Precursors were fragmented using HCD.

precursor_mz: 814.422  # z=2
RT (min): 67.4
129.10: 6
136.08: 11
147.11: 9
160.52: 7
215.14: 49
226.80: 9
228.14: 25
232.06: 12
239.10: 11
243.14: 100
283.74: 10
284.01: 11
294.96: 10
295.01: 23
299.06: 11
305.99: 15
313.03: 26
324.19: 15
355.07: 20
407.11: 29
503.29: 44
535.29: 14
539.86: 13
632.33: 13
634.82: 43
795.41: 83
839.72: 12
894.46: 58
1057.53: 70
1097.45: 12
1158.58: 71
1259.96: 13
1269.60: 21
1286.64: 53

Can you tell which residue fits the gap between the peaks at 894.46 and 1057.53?
With a residue mass of 163.06, tyrosine (Y) matches the gap of 163.07.

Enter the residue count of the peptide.
Number of residues: 14.

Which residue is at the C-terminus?
Lysine, K.

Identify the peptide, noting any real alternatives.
{"ELVQTYVYEGVEAK": 0.99}

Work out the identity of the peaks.
129.10 = y1-H2O; 136.08 = imm Y; 147.11 = y1; 215.14 = a2; 228.14 = VQ internal; 243.14 = b2; 324.19 = b3-H2O; 503.29 = y5; 632.33 = y6; 634.82 = y11-H2O++; 795.41 = y7; 894.46 = y8; 1057.53 = y9; 1158.58 = y10; 1269.60 = y11-NH3; 1286.64 = y11